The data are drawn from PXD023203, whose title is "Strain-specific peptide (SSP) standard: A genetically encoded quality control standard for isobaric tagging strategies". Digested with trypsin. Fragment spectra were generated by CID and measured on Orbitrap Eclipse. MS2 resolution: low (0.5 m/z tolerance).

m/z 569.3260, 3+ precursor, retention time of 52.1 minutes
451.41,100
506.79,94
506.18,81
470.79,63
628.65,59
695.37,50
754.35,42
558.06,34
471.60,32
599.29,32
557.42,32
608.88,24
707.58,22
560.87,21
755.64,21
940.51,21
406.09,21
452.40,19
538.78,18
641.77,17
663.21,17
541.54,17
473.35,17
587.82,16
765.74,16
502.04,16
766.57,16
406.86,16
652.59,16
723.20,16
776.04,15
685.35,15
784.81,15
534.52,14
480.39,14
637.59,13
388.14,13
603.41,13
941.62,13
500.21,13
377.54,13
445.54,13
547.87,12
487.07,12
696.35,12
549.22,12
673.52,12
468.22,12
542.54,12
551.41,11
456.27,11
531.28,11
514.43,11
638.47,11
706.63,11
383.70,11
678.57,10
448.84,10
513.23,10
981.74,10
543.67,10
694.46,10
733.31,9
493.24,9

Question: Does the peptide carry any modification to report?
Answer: Yes, record a TMTpro tag on the N-terminus and a TMTpro tag on K11.

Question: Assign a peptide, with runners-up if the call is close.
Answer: [+304.2071]-PAPAIGEAEDK[+304.2071] (0.99)

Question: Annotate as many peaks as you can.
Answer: 451.41 y1; 695.37 y3; 473.35 b2; 754.35 b5; 940.51 b7; 470.79 b7^2; 506.79 b8^2; 628.65 b10^2; 452.40 y1 13C; 696.35 y3 13C; 941.62 b7 13C

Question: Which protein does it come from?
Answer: Y-box-binding protein 3 (Ybx3, Q9JKB3), residues 290 to 300; it is shared, with other genes numbering 1.

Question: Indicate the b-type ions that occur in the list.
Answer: b2, b5, b7, b8 and b10.